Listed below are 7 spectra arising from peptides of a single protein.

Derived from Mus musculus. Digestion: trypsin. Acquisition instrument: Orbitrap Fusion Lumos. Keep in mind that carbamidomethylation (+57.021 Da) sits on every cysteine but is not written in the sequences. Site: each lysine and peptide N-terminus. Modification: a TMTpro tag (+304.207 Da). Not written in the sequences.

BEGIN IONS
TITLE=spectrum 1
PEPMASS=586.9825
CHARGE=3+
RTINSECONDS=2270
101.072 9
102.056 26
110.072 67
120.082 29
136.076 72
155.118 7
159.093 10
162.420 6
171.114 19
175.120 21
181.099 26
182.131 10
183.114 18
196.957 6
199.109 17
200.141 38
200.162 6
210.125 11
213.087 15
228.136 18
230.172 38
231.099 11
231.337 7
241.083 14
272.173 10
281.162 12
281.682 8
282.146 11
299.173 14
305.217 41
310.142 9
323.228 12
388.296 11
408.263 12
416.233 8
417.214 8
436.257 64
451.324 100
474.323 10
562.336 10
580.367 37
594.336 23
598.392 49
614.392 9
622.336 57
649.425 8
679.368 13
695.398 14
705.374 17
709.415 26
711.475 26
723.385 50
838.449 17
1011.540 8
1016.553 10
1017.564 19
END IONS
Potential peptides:
1. MWTPTEEEK [confident, 99%]
Ion assignments: 102.056 [E immonium] | 159.093 [W immonium] | 281.682 [y(2)-H2O²⁺] | 305.217 [intact tag] | 408.263 [a(1)] | 436.257 [b(1)] | 451.324 [y(1)] | 580.367 [y(2)] | 594.336 [a(2)] | 622.336 [b(2)] | 695.398 [a(3)] | 705.374 [b(3)-H2O] | 709.415 [y(3)] | 723.385 [b(3)] | 838.449 [y(4)]

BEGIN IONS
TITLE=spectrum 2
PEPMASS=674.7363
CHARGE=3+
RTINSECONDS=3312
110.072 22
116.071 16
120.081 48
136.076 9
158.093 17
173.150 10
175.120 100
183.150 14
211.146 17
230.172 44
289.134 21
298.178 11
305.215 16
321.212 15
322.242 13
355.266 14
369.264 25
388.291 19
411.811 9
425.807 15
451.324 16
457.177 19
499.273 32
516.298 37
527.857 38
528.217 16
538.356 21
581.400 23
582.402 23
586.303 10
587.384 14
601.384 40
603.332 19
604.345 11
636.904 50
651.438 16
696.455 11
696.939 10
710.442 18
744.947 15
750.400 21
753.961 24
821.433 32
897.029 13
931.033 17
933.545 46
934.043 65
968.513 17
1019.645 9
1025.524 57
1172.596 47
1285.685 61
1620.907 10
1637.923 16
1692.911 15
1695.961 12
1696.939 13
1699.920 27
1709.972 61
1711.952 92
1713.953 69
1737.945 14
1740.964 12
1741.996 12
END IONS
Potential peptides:
1. KLFGFAFSPLMR [confident, 99%]
Ion assignments: 120.081 [F immonium] | 158.093 [y(1)-NH3] | 175.120 [y(1)] | 183.150 [internal PL-CO] | 211.146 [internal PL] | 289.134 [y(2)-NH3] | 298.178 [internal SPL] | 305.215 [intact tag] | 369.264 [b(1)²⁺] | 425.807 [b(2)²⁺] | 499.273 [y(4)-NH3] | 516.298 [y(4)] | 527.857 [b(4)²⁺] | 586.303 [y(5)-NH3] | 601.384 [b(5)²⁺] | 603.332 [y(5)] | 636.904 [b(6)²⁺] | 710.442 [b(7)²⁺] | 744.947 [b(8)-H2O²⁺] | 750.400 [y(6)] | 753.961 [b(8)²⁺] | 821.433 [y(7)] | 968.513 [y(8)] | 1025.524 [y(9)] | 1172.596 [y(10)] | 1285.685 [y(11)]

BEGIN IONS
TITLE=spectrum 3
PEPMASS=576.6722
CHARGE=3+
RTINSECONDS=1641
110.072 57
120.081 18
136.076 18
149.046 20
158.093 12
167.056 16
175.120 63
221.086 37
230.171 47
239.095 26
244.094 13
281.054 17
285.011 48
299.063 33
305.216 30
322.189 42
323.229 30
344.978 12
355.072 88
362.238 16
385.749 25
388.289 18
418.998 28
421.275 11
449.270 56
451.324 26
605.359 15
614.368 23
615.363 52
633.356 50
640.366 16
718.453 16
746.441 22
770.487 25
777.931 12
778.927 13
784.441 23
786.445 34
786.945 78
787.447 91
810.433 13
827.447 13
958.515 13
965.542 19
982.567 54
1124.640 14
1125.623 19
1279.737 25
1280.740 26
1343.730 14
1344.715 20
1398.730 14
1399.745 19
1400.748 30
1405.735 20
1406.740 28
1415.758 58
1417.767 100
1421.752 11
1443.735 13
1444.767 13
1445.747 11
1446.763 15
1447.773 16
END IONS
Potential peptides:
1. GSPSLPDKYR [confident, 99%]
Ion assignments: 136.076 [Y immonium] | 158.093 [y(1)-NH3] | 175.120 [y(1)] | 305.216 [intact tag] | 362.238 [b(1)] | 385.749 [y(3)²⁺] | 421.275 [a(2)] | 449.270 [b(2)] | 605.359 [a(4)] | 633.356 [b(4)] | 640.366 [y(8)²⁺] | 746.441 [b(5)] | 770.487 [y(3)] | 958.515 [b(7)] | 965.542 [y(5)-NH3] | 982.567 [y(5)] | 1279.737 [y(8)] | 1280.740 [y(8)+i]

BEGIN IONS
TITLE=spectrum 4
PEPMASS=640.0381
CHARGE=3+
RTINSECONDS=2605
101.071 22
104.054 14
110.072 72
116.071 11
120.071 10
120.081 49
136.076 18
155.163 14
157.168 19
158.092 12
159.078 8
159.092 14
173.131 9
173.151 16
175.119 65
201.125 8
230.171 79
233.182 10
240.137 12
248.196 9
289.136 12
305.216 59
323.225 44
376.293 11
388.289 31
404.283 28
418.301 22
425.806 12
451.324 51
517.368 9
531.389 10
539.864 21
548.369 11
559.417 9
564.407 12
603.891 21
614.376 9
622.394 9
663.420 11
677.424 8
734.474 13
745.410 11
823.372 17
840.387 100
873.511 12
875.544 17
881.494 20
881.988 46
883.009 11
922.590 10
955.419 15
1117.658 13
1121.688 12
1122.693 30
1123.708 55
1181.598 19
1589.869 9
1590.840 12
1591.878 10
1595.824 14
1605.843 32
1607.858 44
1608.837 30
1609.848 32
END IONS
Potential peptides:
1. KLIDQFQMMR [confident, 99%]
Ion assignments: 101.071 [Q immonium] | 104.054 [M immonium] | 120.081 [F immonium] | 158.092 [y(1)-NH3] | 175.119 [y(1)] | 289.136 [y(2)-NH3] | 305.216 [intact tag] | 425.806 [b(2)²⁺] | 539.864 [b(4)²⁺] | 603.891 [b(5)²⁺] | 677.424 [b(6)²⁺] | 823.372 [y(6)-NH3] | 840.387 [y(6)] | 955.419 [y(7)] | 1181.598 [y(9)]

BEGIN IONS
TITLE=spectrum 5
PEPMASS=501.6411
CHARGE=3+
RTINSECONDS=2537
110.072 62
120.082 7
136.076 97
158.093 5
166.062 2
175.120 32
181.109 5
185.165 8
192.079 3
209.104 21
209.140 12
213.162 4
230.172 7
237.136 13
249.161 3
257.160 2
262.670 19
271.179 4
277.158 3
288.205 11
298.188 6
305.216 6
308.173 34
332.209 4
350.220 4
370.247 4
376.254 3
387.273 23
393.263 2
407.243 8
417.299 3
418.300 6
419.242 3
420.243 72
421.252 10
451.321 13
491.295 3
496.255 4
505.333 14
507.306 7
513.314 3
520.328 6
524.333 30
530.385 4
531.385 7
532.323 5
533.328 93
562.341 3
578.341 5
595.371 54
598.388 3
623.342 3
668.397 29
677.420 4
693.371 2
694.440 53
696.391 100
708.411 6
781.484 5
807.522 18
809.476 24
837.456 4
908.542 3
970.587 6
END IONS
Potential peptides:
1. DLYIVAHVIR [confident, 99%]
Ion assignments: 110.072 [H immonium] | 136.076 [Y immonium] | 158.093 [y(1)-NH3] | 175.120 [y(1)] | 181.109 [internal AH-CO] | 185.165 [internal IV-CO] | 209.104 [internal AH] | 209.140 [internal HV-CO] | 213.162 [internal IV] | 237.136 [internal HV] | 249.161 [internal LY-CO] | 262.670 [y(4)²⁺] | 271.179 [y(2)-NH3] | 277.158 [internal LY] | 288.205 [y(2)] | 298.188 [y(5)²⁺] | 305.216 [intact tag] | 308.173 [internal VAH] | 350.220 [internal HVI] | 370.247 [y(3)-NH3] | 387.273 [y(3)] | 407.243 [internal VAHV] | 420.243 [b(1)] | 505.333 [a(2)] | 507.306 [y(4)-NH3] | 524.333 [y(4)] | 533.328 [b(2)] | 578.341 [y(5)-NH3] | 595.371 [y(5)] | 668.397 [a(3)] | 694.440 [y(6)] | 696.391 [b(3)] | 781.484 [a(4)] | 807.522 [y(7)] | 809.476 [b(4)] | 908.542 [b(5)] | 970.587 [y(8)]

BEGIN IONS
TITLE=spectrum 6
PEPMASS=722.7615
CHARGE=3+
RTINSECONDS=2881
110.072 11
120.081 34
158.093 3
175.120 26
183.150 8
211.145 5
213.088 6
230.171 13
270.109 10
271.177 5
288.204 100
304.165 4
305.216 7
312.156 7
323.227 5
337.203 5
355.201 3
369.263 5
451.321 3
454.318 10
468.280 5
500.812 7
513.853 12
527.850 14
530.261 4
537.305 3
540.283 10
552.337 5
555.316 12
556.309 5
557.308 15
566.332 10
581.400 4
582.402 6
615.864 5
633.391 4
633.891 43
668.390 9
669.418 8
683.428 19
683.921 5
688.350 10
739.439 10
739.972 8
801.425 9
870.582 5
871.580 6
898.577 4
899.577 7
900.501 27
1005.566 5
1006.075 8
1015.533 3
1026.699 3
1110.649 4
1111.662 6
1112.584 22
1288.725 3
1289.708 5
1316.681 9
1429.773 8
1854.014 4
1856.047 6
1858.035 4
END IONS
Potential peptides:
1. KLGFPDVIMPGDIR [confident, 99%]
Ion assignments: 120.081 [F immonium] | 158.093 [y(1)-NH3] | 175.120 [y(1)] | 213.088 [internal PD] | 270.109 [internal PGD] | 271.177 [y(2)-NH3] | 288.204 [y(2)] | 305.216 [intact tag] | 312.156 [internal PDV] | 369.263 [b(1)²⁺] | 454.318 [b(3)²⁺] | 527.850 [b(4)²⁺] | 540.283 [y(5)-NH3] | 557.308 [y(5)] | 633.891 [b(6)²⁺] | 683.428 [b(7)²⁺] | 688.350 [y(6)] | 739.972 [b(8)²⁺] | 801.425 [y(7)] | 900.501 [y(8)] | 1015.533 [y(9)] | 1112.584 [y(10)] | 1316.681 [y(12)] | 1429.773 [y(13)]

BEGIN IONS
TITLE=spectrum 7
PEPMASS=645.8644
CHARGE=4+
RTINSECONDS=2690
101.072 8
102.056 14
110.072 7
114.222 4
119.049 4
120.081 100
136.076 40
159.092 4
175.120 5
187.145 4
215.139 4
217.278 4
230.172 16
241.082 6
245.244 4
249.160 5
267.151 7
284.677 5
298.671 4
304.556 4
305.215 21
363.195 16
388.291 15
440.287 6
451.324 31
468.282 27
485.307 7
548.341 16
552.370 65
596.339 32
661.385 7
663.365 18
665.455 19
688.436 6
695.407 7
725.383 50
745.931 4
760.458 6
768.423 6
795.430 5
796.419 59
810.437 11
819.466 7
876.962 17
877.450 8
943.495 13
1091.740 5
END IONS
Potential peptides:
1. YQEAFFDKDYITK [confident, 99%]
Ion assignments: 101.072 [Q immonium] | 102.056 [E immonium] | 120.081 [F immonium] | 136.076 [Y immonium] | 187.145 [internal IT-CO] | 215.139 [internal IT] | 305.215 [intact tag] | 440.287 [a(1)] | 451.324 [y(1)] | 468.282 [b(1)] | 548.341 [internal DK] | 552.370 [y(2)] | 596.339 [b(2)] | 663.365 [internal DKD] | 665.455 [y(3)] | 688.436 [y(6)²⁺] | 695.407 [internal FDK] | 725.383 [b(3)] | 768.423 [a(4)] | 796.419 [b(4)] | 810.437 [b(8)-H2O²⁺] | 876.962 [b(9)²⁺] | 943.495 [b(5)]

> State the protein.
Dedicator of cytokinesis protein 3 (Dock3, Q8CIQ7).